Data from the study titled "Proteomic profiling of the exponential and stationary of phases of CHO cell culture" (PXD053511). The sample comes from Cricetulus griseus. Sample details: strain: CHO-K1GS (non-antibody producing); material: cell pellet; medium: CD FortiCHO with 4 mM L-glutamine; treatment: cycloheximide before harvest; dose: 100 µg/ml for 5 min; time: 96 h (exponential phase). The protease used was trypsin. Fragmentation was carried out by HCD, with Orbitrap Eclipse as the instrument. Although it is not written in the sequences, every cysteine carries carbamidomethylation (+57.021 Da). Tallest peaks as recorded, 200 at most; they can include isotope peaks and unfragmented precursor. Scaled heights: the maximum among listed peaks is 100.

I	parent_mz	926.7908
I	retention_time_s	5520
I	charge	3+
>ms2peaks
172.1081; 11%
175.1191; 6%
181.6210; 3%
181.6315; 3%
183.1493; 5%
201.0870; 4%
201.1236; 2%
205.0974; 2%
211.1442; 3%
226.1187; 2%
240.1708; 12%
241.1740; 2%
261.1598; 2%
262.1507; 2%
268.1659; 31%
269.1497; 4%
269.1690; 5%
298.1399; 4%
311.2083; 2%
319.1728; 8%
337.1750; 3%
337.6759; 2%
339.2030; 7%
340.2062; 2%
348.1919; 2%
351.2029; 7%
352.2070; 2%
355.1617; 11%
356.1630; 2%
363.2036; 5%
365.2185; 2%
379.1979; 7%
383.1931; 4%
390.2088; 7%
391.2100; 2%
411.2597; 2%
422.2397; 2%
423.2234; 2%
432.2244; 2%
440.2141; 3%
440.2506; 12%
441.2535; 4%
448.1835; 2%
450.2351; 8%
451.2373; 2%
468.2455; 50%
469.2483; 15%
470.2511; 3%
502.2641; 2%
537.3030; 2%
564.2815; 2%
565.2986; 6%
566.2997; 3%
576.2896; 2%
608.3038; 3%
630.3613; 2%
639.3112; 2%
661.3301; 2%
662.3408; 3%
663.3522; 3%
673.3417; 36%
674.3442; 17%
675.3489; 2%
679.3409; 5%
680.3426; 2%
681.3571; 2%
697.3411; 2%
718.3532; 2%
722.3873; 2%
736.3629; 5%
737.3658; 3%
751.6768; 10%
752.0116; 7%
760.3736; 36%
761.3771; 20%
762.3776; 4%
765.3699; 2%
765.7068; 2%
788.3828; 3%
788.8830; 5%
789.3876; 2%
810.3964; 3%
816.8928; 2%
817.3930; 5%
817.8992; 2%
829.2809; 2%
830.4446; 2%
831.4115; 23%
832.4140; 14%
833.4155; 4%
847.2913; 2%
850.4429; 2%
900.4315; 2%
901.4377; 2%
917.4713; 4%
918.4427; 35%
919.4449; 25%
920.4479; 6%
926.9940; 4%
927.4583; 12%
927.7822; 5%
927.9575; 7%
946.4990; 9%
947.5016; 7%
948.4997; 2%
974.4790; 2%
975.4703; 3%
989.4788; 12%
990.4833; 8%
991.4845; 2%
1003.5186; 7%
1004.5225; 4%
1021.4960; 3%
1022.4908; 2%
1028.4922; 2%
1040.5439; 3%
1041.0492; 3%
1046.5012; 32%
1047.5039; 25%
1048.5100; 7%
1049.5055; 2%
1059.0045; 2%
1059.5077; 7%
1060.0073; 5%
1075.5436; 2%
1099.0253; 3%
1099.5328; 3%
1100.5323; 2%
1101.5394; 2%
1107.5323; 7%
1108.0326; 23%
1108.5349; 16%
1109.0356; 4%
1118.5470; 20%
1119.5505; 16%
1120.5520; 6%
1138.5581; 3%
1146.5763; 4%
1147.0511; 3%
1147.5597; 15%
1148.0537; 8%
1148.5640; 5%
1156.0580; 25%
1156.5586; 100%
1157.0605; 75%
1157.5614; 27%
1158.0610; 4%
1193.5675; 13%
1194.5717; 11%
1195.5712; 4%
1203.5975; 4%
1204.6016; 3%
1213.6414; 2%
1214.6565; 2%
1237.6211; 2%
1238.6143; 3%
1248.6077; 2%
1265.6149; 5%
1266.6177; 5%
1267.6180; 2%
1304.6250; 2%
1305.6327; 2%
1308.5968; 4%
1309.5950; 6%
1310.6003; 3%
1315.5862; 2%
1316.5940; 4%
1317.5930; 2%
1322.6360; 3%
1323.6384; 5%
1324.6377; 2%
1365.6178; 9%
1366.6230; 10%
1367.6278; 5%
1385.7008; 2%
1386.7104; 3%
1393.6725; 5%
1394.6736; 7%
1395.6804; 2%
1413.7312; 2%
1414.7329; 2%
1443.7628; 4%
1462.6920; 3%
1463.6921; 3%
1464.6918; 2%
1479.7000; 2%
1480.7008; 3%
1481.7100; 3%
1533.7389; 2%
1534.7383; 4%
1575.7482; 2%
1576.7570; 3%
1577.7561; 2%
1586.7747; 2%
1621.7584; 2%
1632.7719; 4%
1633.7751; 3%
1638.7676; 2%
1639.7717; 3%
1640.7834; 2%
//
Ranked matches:
1. AEPGLPPPASGTAGPLGDFGASASPWAGSR (99%)
Modified residues: none | Chemical formula: C123H184N34O40 | Theoretical neutral mass: 2777.3409 Da | Error: +3.5 ppm | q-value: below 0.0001 | Stretches of unproven order: A1-E2, P8-A9, G11-T12, P15-L16
Peak identities: 468.2455 (b5); 673.3417 (y6); 760.3736 (y7); 918.4427 (y9); 1046.5012 (y11); 268.1659 (int. PGL); 1156.0580 (y25^2+); 1047.5039 (y11 M+1); 919.4449 (y9 M+1); 831.4115 (y8); 761.3771 (y7 M+1); 674.3442 (y6 M+1); 469.2483 (b5 M+1); 832.4140 (y8 M+1); 1193.5675 (y12); 440.2506 (a5); 989.4788 (y10); 1194.5717 (y12 M+1); 355.1617 (b4); 1366.6230 (y14 M+1); 1365.6178 (y14); 990.4833 (y10 M+1); 319.1728 (y3); 450.2351 (b5-18); 1107.5323 (y24^2+); 1048.5100 (y11 M+2); 339.2030 (int. AGPL); 390.2088 (y4); 175.1191 (y1); 565.2986 (b6); 920.4479 (y9 M+2); 1309.5950 (y13 M+1); 788.8830 (y16^2+ M+1); 1367.6278 (y14 M+2); 363.2036 (int. PPPA); 269.1690 (int. PGL M+1); 183.1493 (int. LP-28); 1308.5968 (y13); 298.1399 (b3); 441.2535 (a5 M+1); 1146.5763 (b13); 833.4155 (y8 M+2); 201.0870 (b2); 383.1931 (int. PLGD); 1203.5975 (b14); 917.4713 (b10); 1195.5712 (y12 M+2); 762.3776 (y7 M+2); 1632.7719 (y17); 1204.6016 (b14 M+1); 1633.7751 (y17 M+1); 1099.5328 (y24-17^2+ M+1); 788.3828 (y16^2+); 1576.7570 (y16 M+1); 337.1750 (y6^2+); 566.2997 (b6 M+1); 470.2511 (b5 M+2); 211.1442 (int. LP); 1147.0511 (y25-18^2+); 1099.0253 (y24-17^2+); 1310.6003 (y13 M+2); 816.8928 (y17^2+); 675.3489 (y6 M+2); 537.3030 (a6); 1028.4922 (y11-18); 576.2896 (y5); 1059.0045 (y23^2+); 830.4446 (b9); 365.2185 (int. PGLP); 1577.7561 (y16 M+2); 1414.7329 (b16 M+1); 451.2373 (b5-18 M+1); 356.1630 (b4 M+1); 789.3876 (y16^2+ M+2); 1575.7482 (y16); 226.1187 (int. AGP); 1049.5055 (y11 M+3); 205.0974 (int. FG); 337.6759 (y6^2+ M+1); 340.2062 (int. AGPL M+1); 262.1507 (y2); 1075.5436 (b12); 391.2100 (y4 M+1); 900.4315 (y9-18); 991.4845 (y10 M+2); 901.4377 (y9-18 M+1); 1413.7312 (b16)